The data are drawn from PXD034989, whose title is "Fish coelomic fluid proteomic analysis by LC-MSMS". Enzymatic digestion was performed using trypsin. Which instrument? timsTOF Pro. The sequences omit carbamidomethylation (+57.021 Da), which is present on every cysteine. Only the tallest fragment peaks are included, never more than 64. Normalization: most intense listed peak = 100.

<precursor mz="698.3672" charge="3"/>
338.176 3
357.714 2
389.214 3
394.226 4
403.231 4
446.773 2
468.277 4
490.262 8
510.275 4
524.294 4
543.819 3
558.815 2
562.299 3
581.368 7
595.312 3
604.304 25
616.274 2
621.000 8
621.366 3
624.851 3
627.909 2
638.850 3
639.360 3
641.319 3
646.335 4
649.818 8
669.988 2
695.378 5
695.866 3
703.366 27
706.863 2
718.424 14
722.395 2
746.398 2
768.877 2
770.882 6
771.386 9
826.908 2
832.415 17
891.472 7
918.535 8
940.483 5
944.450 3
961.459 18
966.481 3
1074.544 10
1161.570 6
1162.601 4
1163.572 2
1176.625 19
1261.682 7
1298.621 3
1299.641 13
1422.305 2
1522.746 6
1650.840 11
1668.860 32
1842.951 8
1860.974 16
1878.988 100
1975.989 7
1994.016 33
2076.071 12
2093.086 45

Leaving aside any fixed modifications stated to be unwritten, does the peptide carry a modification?
Nope.

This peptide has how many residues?
18 residues.

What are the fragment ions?
- y3, 389.214
- y4, 490.262
- b9++, 510.275
- internal PIKEI, 581.368
- y5, 604.304
- y11++, 649.818
- b12++, 695.866
- y6, 703.366
- internal PIKEIH, 718.424
- y13++, 770.882
- y13++ M+1, 771.386
- y7, 832.415
- y15++, 891.472
- y8, 961.459
- y9, 1074.544
- y10, 1161.570
- b11, 1261.682
- y11, 1298.621
- y13-H2O, 1522.746
- y14-H2O, 1650.840
- y14, 1668.860
- y16-H2O, 1860.974
- y16, 1878.988
- y17-H2O, 1975.989
- y17, 1994.016
- precursor, 2093.086

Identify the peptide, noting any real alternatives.
  VDPIKEIHSLEEVNTVDR, 99%